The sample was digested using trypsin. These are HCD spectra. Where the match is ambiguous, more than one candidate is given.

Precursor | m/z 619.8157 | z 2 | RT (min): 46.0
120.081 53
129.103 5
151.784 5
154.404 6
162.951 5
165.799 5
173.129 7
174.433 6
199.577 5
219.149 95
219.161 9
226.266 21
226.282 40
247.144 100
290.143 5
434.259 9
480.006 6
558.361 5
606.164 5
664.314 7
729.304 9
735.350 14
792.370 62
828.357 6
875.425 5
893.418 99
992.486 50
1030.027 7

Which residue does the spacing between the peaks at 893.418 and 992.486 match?
The gap is 99.068, which matches valine (V), residue mass 99.068.

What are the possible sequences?
VFVTGADDSTVK [99%]

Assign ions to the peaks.
247.144 (b2) | 893.418 (y9) | 219.149 (a2) | 792.370 (y8) | 120.081 (imm(F)) | 992.486 (y10) | 735.350 (y7) | 434.259 (y4) | 664.314 (y6) | 129.103 (y1-18)

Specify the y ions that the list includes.
y4, y6, y7, y8, y9 and y10.

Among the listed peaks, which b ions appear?
b2.

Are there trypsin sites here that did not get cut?
Zero.

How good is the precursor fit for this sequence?
The deviation from the calculated m/z of 619.8168 is -1.8 ppm.